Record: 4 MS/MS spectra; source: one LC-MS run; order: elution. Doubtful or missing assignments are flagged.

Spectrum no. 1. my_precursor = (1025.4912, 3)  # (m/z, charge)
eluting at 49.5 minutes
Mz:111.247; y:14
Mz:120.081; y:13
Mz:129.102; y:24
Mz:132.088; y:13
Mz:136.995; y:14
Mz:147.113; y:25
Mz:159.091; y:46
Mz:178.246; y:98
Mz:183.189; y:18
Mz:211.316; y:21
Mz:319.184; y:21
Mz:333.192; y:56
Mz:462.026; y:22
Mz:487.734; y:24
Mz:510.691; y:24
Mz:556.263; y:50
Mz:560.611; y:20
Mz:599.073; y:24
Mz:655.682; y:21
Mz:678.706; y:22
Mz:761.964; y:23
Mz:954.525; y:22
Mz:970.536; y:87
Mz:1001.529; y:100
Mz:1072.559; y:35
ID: KEFPINQIPDDWEGM(ox)DAAPESLEIWK - 45% / KEFPINQIPNDWEGM(ox)DAAPESLEIWK picked at isotope +1 - 15% / anything else - 40%
Another sequence also explains some of the peaks.
Peak assignments (top candidate):
Mz:111.247; y:14; id:unknown
Mz:120.081; y:13; id:imm. F
Mz:129.102; y:24; id:y1-H2O+
Mz:132.088; y:13; id:unknown
Mz:136.995; y:14; id:unknown
Mz:147.113; y:25; id:y1+
Mz:159.091; y:46; id:imm. W
Mz:178.246; y:98; id:unknown
Mz:183.189; y:18; id:unknown
Mz:211.316; y:21; id:unknown
Mz:319.184; y:21; id:unknown
Mz:333.192; y:56; id:y2+
Mz:462.026; y:22; id:unknown
Mz:487.734; y:24; id:unknown
Mz:510.691; y:24; id:unknown
Mz:556.263; y:50; id:int. PESLE
Mz:560.611; y:20; id:unknown
Mz:599.073; y:24; id:unknown
Mz:655.682; y:21; id:unknown
Mz:678.706; y:22; id:unknown
Mz:761.964; y:23; id:unknown
Mz:954.525; y:22; id:unknown
Mz:970.536; y:87; id:b8+
Mz:1001.529; y:100; id:y8+
Mz:1072.559; y:35; id:y9+

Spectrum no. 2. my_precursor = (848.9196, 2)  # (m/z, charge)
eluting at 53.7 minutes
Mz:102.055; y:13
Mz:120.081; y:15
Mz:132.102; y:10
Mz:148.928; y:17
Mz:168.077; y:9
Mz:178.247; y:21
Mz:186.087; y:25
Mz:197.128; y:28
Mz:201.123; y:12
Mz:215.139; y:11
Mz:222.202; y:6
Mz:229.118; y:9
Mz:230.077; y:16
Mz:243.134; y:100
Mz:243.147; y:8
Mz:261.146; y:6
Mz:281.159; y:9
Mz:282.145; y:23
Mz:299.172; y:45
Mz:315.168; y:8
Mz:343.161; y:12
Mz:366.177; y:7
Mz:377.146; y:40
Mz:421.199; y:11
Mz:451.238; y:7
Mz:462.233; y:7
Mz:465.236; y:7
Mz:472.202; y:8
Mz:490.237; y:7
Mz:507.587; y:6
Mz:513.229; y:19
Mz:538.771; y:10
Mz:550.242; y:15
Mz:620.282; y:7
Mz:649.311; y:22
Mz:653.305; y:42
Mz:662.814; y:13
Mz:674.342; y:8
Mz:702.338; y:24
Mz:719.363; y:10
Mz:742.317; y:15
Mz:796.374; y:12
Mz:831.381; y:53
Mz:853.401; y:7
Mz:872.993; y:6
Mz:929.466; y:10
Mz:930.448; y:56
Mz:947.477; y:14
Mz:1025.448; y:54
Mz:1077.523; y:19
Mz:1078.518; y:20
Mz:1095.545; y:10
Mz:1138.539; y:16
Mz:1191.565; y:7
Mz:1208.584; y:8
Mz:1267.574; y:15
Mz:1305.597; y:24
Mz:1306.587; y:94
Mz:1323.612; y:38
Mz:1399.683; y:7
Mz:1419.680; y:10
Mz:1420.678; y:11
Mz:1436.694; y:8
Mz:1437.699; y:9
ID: QGLPWHEVFGGDLEL - 99%
Mods: none
Precursor mass error: -0.6 ppm
Explained intensity: 74%
Peak assignments:
Mz:102.055; y:13; id:imm. E
Mz:120.081; y:15; id:imm. F
Mz:132.102; y:10; id:y1+
Mz:148.928; y:17; id:unknown
Mz:168.077; y:9; id:b2-H2O+
Mz:178.247; y:21; id:unknown
Mz:186.087; y:25; id:b2+
Mz:197.128; y:28; id:unknown
Mz:201.123; y:12; id:int. EV-CO
Mz:215.139; y:11; id:unknown
Mz:222.202; y:6; id:unknown
Mz:229.118; y:9; id:int. EV
Mz:230.077; y:16; id:int. GGD
Mz:243.134; y:100; id:y2-H2O+
Mz:243.147; y:8; id:unknown
Mz:261.146; y:6; id:y2+
Mz:281.159; y:9; id:b3-H2O+
Mz:282.145; y:23; id:b3-NH3+
Mz:299.172; y:45; id:b3+
Mz:315.168; y:8; id:unknown
Mz:343.161; y:12; id:int. GGDL
Mz:366.177; y:7; id:int. HEV
Mz:377.146; y:40; id:int. FGGD
Mz:421.199; y:11; id:int. PWH
Mz:451.238; y:7; id:unknown
Mz:462.233; y:7; id:unknown
Mz:465.236; y:7; id:b8-H2O++
Mz:472.202; y:8; id:unknown
Mz:490.237; y:7; id:unknown
Mz:507.587; y:6; id:unknown
Mz:513.229; y:19; id:unknown
Mz:538.771; y:10; id:b9-H2O++
Mz:550.242; y:15; id:int. PWHE
Mz:620.282; y:7; id:unknown
Mz:649.311; y:22; id:int. PWHEV
Mz:653.305; y:42; id:b12-H2O++
Mz:662.814; y:13; id:unknown
Mz:674.342; y:8; id:unknown
Mz:702.338; y:24; id:b6-NH3+
Mz:719.363; y:10; id:b6+
Mz:742.317; y:15; id:unknown
Mz:796.374; y:12; id:int. PWHEVF
Mz:831.381; y:53; id:b7-NH3+
Mz:853.401; y:7; id:unknown
Mz:872.993; y:6; id:unknown
Mz:929.466; y:10; id:b8-H2O+
Mz:930.448; y:56; id:b8-NH3+
Mz:947.477; y:14; id:b8+
Mz:1025.448; y:54; id:unknown
Mz:1077.523; y:19; id:b9-NH3+
Mz:1078.518; y:20; id:b9-NH3+ iso1
Mz:1095.545; y:10; id:unknown
Mz:1138.539; y:16; id:unknown
Mz:1191.565; y:7; id:b11-NH3+
Mz:1208.584; y:8; id:b11+
Mz:1267.574; y:15; id:unknown
Mz:1305.597; y:24; id:b12-H2O+
Mz:1306.587; y:94; id:b12-NH3+
Mz:1323.612; y:38; id:b12+
Mz:1399.683; y:7; id:unknown
Mz:1419.680; y:10; id:b13-NH3+
Mz:1420.678; y:11; id:b13-NH3+ iso1
Mz:1436.694; y:8; id:b13+
Mz:1437.699; y:9; id:b13+ iso1

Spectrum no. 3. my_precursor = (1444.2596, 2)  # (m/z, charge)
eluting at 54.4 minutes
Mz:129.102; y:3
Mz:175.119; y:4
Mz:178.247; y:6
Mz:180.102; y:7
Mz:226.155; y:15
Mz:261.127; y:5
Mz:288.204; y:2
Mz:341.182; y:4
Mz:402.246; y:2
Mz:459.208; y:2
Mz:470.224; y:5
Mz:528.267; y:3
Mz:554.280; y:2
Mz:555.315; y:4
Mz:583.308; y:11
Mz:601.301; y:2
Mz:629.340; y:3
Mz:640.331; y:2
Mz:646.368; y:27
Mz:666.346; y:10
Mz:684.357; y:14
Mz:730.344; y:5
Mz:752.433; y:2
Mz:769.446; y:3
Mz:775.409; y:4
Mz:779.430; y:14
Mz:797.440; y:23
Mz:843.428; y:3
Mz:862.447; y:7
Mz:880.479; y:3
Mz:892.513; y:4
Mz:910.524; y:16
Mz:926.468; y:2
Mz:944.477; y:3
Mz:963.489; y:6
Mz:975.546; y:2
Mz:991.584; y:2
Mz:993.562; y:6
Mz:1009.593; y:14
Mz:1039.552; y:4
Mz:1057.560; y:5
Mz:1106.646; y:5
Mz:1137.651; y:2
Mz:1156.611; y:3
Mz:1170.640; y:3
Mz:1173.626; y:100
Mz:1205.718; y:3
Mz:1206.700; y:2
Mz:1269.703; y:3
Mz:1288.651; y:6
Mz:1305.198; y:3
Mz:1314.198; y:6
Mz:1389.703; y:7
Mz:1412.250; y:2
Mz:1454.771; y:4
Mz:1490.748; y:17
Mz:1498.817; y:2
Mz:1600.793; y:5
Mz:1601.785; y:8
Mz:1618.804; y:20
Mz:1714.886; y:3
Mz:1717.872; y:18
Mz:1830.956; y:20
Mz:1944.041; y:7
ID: IM(ox)PKDELTILVQTTDPLTSEPFNLR - 99%
Mods: oxidation on M2
Precursor mass error: -0.1 ppm
Explained intensity: 80%
Peak assignments:
Mz:129.102; y:3; id:unknown
Mz:175.119; y:4; id:y1+
Mz:178.247; y:6; id:unknown
Mz:180.102; y:7; id:unknown
Mz:226.155; y:15; id:int. PK
Mz:261.127; y:5; id:b2+
Mz:288.204; y:2; id:y2+
Mz:341.182; y:4; id:int. PKD
Mz:402.246; y:2; id:y3+
Mz:459.208; y:2; id:int. DELT
Mz:470.224; y:5; id:int. PKDE
Mz:528.267; y:3; id:int. PLTSE
Mz:554.280; y:2; id:unknown
Mz:555.315; y:4; id:unknown
Mz:583.308; y:11; id:int. PKDEL
Mz:601.301; y:2; id:b5+
Mz:629.340; y:3; id:y5-NH3+
Mz:640.331; y:2; id:unknown
Mz:646.368; y:27; id:y5+
Mz:666.346; y:10; id:b6-CH4SO+
Mz:684.357; y:14; id:int. PKDELT
Mz:730.344; y:5; id:b6+
Mz:752.433; y:2; id:unknown
Mz:769.446; y:3; id:unknown
Mz:775.409; y:4; id:y6+
Mz:779.430; y:14; id:b7-CH4SO+
Mz:797.440; y:23; id:unknown
Mz:843.428; y:3; id:b7+
Mz:862.447; y:7; id:y7+
Mz:880.479; y:3; id:b8-CH4SO+
Mz:892.513; y:4; id:unknown
Mz:910.524; y:16; id:unknown
Mz:926.468; y:2; id:b8-H2O+
Mz:944.477; y:3; id:b8+
Mz:963.489; y:6; id:y8+
Mz:975.546; y:2; id:unknown
Mz:991.584; y:2; id:unknown
Mz:993.562; y:6; id:b9-CH4SO+
Mz:1009.593; y:14; id:unknown
Mz:1039.552; y:4; id:b9-H2O+
Mz:1057.560; y:5; id:b9+
Mz:1106.646; y:5; id:b10-CH4SO+
Mz:1137.651; y:2; id:unknown
Mz:1156.611; y:3; id:unknown
Mz:1170.640; y:3; id:b10+
Mz:1173.626; y:100; id:y10+
Mz:1205.718; y:3; id:b11-CH4SO+
Mz:1206.700; y:2; id:unknown
Mz:1269.703; y:3; id:b11+
Mz:1288.651; y:6; id:y11+
Mz:1305.198; y:3; id:y23-H2O++
Mz:1314.198; y:6; id:y23++
Mz:1389.703; y:7; id:y12+
Mz:1412.250; y:2; id:unknown
Mz:1454.771; y:4; id:unknown
Mz:1490.748; y:17; id:y13+
Mz:1498.817; y:2; id:b13+
Mz:1600.793; y:5; id:y14-H2O+
Mz:1601.785; y:8; id:y14-NH3+
Mz:1618.804; y:20; id:y14+
Mz:1714.886; y:3; id:b15+
Mz:1717.872; y:18; id:y15+
Mz:1830.956; y:20; id:y16+
Mz:1944.041; y:7; id:y17+

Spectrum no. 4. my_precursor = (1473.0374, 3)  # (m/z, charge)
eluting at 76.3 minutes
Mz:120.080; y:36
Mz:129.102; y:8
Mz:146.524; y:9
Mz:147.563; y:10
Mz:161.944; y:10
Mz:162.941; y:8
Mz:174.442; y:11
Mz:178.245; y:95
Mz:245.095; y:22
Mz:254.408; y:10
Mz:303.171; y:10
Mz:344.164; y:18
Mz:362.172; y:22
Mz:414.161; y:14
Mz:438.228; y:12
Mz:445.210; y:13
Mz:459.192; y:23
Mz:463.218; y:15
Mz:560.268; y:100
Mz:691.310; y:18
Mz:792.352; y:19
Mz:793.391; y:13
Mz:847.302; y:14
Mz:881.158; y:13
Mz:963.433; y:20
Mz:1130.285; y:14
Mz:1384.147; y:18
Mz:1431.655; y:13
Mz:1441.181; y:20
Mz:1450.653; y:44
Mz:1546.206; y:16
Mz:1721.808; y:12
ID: VDFTPM(ox)VDMLM(ox)LLITFFMLC(cam)TSLSKPSTMELTMPSNDK - 10% / VDFTPM(ox)VDM(ox)LMLLITFFMLC(cam)TSLSKPSTMELTMPSNDK - 10% / VDFTPMVDM(ox)LM(ox)LLITFFMLC(cam)TSLSKPSTMELTMPSNDK - 10% / VDFTPM(ox)VDMLMLLITFFM(ox)LC(cam)TSLSKPSTMELTMPSNDK - 10% / anything else - 60%
Positional isomers that this scan does not fully resolve.
Peak assignments (top candidate):
Mz:120.080; y:36; id:imm. F
Mz:129.102; y:8; id:y1-H2O+
Mz:146.524; y:9; id:unknown
Mz:147.563; y:10; id:unknown
Mz:161.944; y:10; id:unknown
Mz:162.941; y:8; id:unknown
Mz:174.442; y:11; id:unknown
Mz:178.245; y:95; id:unknown
Mz:245.095; y:22; id:int. PM(ox)
Mz:254.408; y:10; id:unknown
Mz:303.171; y:10; id:unknown
Mz:344.164; y:18; id:b3-H2O+
Mz:362.172; y:22; id:b3+
Mz:414.161; y:14; id:int. PSND
Mz:438.228; y:12; id:unknown
Mz:445.210; y:13; id:b4-H2O+
Mz:459.192; y:23; id:int. PM(ox)VD
Mz:463.218; y:15; id:b4+
Mz:560.268; y:100; id:b5+
Mz:691.310; y:18; id:y6+
Mz:792.352; y:19; id:y7+
Mz:793.391; y:13; id:unknown
Mz:847.302; y:14; id:unknown
Mz:881.158; y:13; id:unknown
Mz:963.433; y:20; id:unknown
Mz:1130.285; y:14; id:unknown
Mz:1384.147; y:18; id:unknown
Mz:1431.655; y:13; id:y25-NH3++
Mz:1441.181; y:20; id:unknown
Mz:1450.653; y:44; id:y13+
Mz:1546.206; y:16; id:unknown
Mz:1721.808; y:12; id:unknown

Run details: Organism of origin: Prevotella intermedia ATCC 25611 = DSM 20706. Cells lysed and fractionated; SDS-PAGE into 12 gel segments, in-gel trypsin digestion; Dionex UHPLC with Orbitrap Fusion Lumos, FAIMS, HCD/CID/ETD/EThcD. Recorded for this sample: strain: ATCC 25611. Digestion: trypsin. Acquired on Orbitrap Fusion Lumos.